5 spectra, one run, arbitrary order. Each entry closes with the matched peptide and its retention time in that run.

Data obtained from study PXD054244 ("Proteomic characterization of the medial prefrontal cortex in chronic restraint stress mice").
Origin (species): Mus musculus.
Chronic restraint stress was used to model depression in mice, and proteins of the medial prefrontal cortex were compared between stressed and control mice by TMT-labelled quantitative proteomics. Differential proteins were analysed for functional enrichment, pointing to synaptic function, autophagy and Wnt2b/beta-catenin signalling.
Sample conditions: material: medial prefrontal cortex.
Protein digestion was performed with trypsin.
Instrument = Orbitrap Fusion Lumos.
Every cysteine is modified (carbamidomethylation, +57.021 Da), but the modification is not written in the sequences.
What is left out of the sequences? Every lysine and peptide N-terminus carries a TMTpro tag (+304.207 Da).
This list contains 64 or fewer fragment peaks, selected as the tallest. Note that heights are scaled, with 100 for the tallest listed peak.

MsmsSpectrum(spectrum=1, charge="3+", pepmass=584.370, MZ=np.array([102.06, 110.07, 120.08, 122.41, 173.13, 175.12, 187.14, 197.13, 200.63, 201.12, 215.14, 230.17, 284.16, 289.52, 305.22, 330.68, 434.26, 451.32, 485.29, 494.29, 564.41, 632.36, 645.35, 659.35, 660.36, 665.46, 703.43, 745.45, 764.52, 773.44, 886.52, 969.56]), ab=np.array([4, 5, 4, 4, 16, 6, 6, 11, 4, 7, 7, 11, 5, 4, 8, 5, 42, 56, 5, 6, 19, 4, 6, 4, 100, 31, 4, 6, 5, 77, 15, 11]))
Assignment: EPEIITVTLK
Probability correct: 99%
Peak annotations: 102.06 = Imm-E, 173.13 = int(TV-CO), 187.14 = int(IT-CO), 197.13 = int(IT-H2O), 201.12 = int(TV), 215.14 = int(IT), 305.22 = cleaved tag, 434.26 = b1, 451.32 = y1, 564.41 = y2, 632.36 = a3, 660.36 = b3, 665.46 = y3, 745.45 = a4, 764.52 = y4, 773.44 = b4, 886.52 = b5, 969.56 = b6-H2O
tR = 46.4 min

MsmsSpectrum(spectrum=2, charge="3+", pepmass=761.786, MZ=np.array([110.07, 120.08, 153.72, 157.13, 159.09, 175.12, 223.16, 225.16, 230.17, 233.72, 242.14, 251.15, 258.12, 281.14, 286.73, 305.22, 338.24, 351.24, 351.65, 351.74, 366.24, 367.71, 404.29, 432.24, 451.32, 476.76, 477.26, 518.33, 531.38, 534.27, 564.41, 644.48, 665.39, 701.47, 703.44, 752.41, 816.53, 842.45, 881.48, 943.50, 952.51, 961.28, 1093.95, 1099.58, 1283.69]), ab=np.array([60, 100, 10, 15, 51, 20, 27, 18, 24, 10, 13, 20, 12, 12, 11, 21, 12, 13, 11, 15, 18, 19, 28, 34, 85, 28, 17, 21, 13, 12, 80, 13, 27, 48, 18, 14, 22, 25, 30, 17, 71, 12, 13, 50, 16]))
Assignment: VNFSEAFIAWIHIK
Probability correct: 90%
Peak annotations: 110.07 = Imm-H, 120.08 = Imm-F, 159.09 = Imm-W, 223.16 = int(IH-CO), 251.15 = int(IH), 258.12 = int(AW), 305.22 = cleaved tag, 404.29 = b1, 451.32 = y1, 518.33 = b2, 564.41 = y2, 665.39 = b3, 701.47 = y3, 752.41 = b4, 881.48 = b5, 952.51 = b6, 1099.58 = b7, 1283.69 = b9
tR = 58.9 min

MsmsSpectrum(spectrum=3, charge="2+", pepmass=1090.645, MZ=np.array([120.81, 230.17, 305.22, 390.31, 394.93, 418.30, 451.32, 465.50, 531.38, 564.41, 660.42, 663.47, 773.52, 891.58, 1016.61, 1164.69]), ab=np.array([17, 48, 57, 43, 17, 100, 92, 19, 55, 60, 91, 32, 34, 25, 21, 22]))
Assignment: ILELQDTGDLDVLK
Probability correct: 99%
Peak annotations: 305.22 = cleaved tag, 390.31 = a1, 418.30 = b1, 451.32 = y1, 531.38 = b2, 564.41 = y2, 660.42 = b3, 663.47 = y3, 773.52 = b4, 891.58 = y5, 1016.61 = b6, 1164.69 = y8
tR = 54.5 min

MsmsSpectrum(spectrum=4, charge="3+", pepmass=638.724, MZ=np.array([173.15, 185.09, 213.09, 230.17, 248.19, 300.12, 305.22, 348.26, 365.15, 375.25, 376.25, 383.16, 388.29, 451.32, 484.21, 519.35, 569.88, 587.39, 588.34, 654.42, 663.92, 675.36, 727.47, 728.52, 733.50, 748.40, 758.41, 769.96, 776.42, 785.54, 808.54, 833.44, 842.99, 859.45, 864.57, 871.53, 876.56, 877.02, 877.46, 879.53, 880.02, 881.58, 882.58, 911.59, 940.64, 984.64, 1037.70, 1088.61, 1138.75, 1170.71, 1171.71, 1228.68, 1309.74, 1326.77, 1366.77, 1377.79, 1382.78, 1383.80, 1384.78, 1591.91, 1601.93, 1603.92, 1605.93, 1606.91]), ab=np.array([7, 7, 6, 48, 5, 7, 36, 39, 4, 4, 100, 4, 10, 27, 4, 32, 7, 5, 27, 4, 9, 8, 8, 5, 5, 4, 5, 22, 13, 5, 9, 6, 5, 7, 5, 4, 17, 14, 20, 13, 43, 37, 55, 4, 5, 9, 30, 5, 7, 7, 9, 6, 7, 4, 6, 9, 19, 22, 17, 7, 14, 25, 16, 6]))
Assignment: APDSTTPGKK
Probability correct: 99%
Peak annotations: 300.12 = int(PDS), 305.22 = cleaved tag, 348.26 = a1, 376.25 = b1, 451.32 = y1, 519.35 = y4++, 569.88 = y5++, 587.39 = int(PGK), 588.34 = b3, 663.92 = y7++, 675.36 = b4, 758.41 = b5-H2O, 769.96 = y9++, 776.42 = b5, 859.45 = b6-H2O, 877.46 = b6, 940.64 = y3, 1037.70 = y4, 1138.75 = y5
tR = 22.2 min

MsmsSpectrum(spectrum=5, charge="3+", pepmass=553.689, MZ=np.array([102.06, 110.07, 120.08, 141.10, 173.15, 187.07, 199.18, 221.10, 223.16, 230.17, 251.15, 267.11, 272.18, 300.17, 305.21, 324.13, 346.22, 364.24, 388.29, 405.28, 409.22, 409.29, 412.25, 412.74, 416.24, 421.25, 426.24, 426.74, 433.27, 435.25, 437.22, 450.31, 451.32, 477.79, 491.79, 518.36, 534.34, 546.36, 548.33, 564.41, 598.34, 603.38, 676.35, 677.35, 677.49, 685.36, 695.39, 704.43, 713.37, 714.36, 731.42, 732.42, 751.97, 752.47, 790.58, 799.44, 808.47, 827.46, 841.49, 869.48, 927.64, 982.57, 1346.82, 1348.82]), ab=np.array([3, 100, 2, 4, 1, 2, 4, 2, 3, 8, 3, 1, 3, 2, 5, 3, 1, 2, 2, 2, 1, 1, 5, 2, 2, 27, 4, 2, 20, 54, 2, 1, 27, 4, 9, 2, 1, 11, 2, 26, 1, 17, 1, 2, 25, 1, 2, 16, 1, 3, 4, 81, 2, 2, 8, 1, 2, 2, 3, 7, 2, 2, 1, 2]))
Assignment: QIGEHLLLK
Probability correct: 99%
Peak annotations: 102.06 = Imm-E, 110.07 = Imm-H, 187.07 = int(GE), 223.16 = int(HL-CO), 251.15 = int(HL), 267.11 = int(EH), 305.21 = cleaved tag, 324.13 = int(GEH), 405.28 = a1, 426.24 = b5-H2O++, 433.27 = b1, 435.25 = b5++, 437.22 = int(IGEH), 451.32 = y1, 491.79 = b6++, 518.36 = a2, 546.36 = b2, 548.33 = b7++, 564.41 = y2, 603.38 = b3, 677.49 = y3, 704.43 = a4, 732.42 = b4, 790.58 = y4, 841.49 = a5, 869.48 = b5, 927.64 = y5, 982.57 = b6
tR = 37.0 min